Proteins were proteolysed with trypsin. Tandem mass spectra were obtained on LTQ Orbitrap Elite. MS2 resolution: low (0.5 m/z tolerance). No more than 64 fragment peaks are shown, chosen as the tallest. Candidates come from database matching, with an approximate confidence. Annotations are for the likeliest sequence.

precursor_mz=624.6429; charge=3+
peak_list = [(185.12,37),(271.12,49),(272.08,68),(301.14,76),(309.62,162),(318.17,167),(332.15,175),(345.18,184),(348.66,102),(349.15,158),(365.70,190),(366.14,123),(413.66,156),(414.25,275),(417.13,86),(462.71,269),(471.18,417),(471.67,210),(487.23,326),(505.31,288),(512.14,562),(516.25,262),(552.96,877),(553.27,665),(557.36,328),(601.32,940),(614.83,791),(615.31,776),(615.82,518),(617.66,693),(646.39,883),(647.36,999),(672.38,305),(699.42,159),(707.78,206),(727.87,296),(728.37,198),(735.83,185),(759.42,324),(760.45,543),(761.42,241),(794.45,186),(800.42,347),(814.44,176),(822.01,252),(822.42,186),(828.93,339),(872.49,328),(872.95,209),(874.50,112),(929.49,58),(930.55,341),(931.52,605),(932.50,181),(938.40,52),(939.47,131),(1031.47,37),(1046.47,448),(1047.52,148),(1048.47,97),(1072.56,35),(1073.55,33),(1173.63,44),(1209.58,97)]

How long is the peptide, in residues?
Length: 16 residues.

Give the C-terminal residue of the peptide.
The residue is arginine (R).

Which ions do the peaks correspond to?
931.52 (y8), 1046.47 (y9), 471.18 (b8++), 800.42 (y7), 557.36 (y5), 872.49 (y15++), 672.38 (y6), 707.78 (b12++), 794.45 (y14++), 345.18 (y3), 932.50 (y8 isotope), 332.15 (b6++), 413.66 (b7++), 1047.52 (y9 isotope), 1209.58 (y10), 271.12 (y2-NH3), 1072.56 (b9)

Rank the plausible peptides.
QRSPGHYDMQDVLGLR
Probability: 0.99

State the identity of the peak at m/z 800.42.
mz=800.42; ion=y7; description=the last 7 residues (QDVLGLR), charge 1+